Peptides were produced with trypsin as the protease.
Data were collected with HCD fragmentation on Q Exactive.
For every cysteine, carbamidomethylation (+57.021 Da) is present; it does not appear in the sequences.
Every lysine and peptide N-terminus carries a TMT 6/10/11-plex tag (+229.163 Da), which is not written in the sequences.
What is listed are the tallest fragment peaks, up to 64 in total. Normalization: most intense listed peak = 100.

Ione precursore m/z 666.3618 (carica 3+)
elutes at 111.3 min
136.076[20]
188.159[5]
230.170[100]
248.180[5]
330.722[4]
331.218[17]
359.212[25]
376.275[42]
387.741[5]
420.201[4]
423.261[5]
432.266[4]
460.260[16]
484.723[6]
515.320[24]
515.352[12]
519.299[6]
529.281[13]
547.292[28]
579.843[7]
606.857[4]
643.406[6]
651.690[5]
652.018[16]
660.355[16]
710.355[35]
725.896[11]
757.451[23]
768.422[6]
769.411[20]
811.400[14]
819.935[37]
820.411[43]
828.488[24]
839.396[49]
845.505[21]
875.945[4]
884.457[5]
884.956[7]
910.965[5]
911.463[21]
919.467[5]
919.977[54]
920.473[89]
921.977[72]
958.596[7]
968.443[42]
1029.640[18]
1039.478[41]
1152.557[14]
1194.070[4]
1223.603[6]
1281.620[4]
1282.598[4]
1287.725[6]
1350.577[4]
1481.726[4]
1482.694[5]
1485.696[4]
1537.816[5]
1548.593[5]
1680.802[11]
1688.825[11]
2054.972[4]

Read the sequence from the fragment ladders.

Precursor: m/z 666.3618; charge: 3+; neutral mass: 1996.064 Da.

y ions, from the C-terminus, starting at water plus a proton (19.018):
y1 376.275: +357.257 = K(+229.16)
y(n) 845.505: +469.230 = a stretch of undetermined residues
y(n) 958.596: +113.091 = L/I
y(n) 1029.640: +71.044 = A
y(n) 1287.725: +258.085 = tentatively E + E
y(n) 1537.816: +250.091 = a gap that fits S + Y (order open)
Between the last y ion and the whole peptide (MH+): 459.25 = a gap that fits E + T, or M + V, after taking off the terminal +229.16 (order open)

For the b series, read from the N-terminus and start from a proton (1.007):
b1 359.212: +358.205 = E with the terminal +229.16
b2 460.260: +101.048 = T
b3 547.292: +87.032 = S
b4 710.355: +163.063 = Y
b5 839.396: +129.041 = E
b6 968.443: +129.047 = E
b7 1039.478: +71.035 = A
b8 1152.557: +113.079 = L/I
b9 1223.603: +71.046 = A

b 1223.603 plus y 376.275 differs from the neutral mass plus two protons by 398.20 = a stretch of undetermined residues

Combined: ETSYEEALA<398.20>K. These steps give only the mass of each gap. I and L are not distinguished.

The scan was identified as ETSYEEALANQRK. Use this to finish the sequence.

Gap 398.20 -> NQR (398.203)
Whole peptide: calculated 1996.063 Da, measured 1996.064.

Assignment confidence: high, 99%
What each peak is:
y_1: 376.28
y_3(2+): 330.72
y_4(2+): 387.74
y_5: 845.51
y_5(2+): 423.26
y_6: 958.60
y_7: 1029.64
y_7(2+): 515.32
y_8(2+): 579.84
y_9: 1287.73
y_10(2+): 725.90
y_11: 1537.82
y_11(2+): 769.41
y_12(2+): 819.94
b_1: 359.21
b_2: 460.26
b_3: 547.29
b_4: 710.36
b_5: 839.40
b_6: 968.44
b_7: 1039.48
b_8: 1152.56
b_9: 1223.60
b_12(2+): 811.40
y_2-NH3: 515.35
y_3-NH3: 643.41
y_4-NH3: 757.45
y_5-NH3: 828.49
b_3-H2O: 529.28
a_1: 331.22
a_2: 432.27
a_3: 519.30
p-H2O(3+): 660.36
Y immonium: 136.08
whole tag: 230.17